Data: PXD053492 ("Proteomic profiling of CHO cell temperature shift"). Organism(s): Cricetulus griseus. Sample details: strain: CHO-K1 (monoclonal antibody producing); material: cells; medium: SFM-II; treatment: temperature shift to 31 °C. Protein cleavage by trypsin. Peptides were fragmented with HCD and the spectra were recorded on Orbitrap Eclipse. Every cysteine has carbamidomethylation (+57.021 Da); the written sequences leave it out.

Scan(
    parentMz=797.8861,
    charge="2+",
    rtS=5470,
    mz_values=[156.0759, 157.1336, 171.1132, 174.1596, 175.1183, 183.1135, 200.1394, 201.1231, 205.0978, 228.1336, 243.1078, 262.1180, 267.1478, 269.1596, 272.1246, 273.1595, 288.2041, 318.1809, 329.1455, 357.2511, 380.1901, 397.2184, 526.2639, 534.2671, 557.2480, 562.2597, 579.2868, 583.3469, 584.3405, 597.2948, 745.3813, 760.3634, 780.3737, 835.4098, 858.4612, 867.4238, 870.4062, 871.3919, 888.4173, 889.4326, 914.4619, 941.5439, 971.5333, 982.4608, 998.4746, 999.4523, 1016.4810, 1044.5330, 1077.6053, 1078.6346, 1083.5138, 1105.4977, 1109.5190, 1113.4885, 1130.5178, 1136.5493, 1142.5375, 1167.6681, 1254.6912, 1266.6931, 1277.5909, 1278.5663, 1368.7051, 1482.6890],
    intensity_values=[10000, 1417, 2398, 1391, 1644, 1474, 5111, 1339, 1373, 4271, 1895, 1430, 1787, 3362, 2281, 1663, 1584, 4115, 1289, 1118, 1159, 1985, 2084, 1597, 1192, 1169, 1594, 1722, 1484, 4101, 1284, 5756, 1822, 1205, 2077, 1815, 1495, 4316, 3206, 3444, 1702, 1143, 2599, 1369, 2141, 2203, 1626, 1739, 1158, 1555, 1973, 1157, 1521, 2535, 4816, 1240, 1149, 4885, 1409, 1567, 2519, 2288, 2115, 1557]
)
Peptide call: IGFFNQQYAEQLH (firm, 99%)
Elemental formula: C74H103N19O21
Precursor error: +0.0 ppm
Bonds covered: 11 of 12
Termini: one end was not made by the enzyme
Order not fixed by the main ion series: I1-G2
Ions assigned:
mz,ion
156.0759,y1
171.1132,b2
205.0978,int. GF
243.1078,int. NQ
262.1180,int. FN
269.1596,y2
318.1809,b3
329.1455,int. AEQ
380.1901,y3-NH3
397.2184,y3
526.2639,y4
557.2480,y9-NH3++
562.2597,b5-NH3
579.2868,b5
597.2948,y5
760.3634,y6
835.4098,b7
870.4062,y7-H2O
871.3919,y7-NH3
888.4173,y7
998.4746,b8
999.4523,y8-NH3
1016.4810,y8
1113.4885,y9-NH3
1130.5178,y9
1277.5909,y10